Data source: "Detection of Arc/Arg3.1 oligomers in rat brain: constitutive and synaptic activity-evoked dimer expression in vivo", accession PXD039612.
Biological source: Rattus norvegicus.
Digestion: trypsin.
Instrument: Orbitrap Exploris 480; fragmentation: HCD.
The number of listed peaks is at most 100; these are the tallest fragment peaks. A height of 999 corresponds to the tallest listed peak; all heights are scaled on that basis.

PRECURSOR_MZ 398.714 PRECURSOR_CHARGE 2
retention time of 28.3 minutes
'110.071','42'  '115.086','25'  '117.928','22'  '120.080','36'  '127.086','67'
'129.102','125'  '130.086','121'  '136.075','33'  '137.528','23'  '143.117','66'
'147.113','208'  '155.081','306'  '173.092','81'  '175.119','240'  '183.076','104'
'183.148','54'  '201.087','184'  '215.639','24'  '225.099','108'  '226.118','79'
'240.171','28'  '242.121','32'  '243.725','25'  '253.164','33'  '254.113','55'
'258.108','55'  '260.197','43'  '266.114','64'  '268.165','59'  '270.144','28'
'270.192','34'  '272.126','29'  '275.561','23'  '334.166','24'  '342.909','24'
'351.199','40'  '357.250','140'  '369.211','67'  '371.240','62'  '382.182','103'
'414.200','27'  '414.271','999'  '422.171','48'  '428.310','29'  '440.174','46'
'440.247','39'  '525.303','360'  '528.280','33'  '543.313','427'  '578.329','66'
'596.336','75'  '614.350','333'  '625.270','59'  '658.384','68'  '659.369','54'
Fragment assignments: 129.102 = y1-H2O, 130.086 = y1-NH3, 147.113 = y1, 155.081 = a2, 173.092 = internal AE-CO, 183.076 = b2, 201.087 = internal AE, 226.118 = a3, 254.113 = b3, 258.108 = internal AEG, 260.197 = y2, 268.165 = internal GPL, 272.126 = internal AAE, 357.250 = y3, 414.271 = y4, 422.171 = b5-H2O, 440.174 = b5, 525.303 = y5-H2O, 543.313 = y5, 596.336 = y6-H2O, 614.350 = y6
Putative peptide: (pyro)-QAAEGPLK (prob. 99%)
PTMs: cyclisation to pyroglutamate on the N-terminus
Theoretical neutral mass: 795.4127 Da
Backbone bonds with an ion: 6 of 7
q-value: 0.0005
Precursor neutral mass: 795.413 Da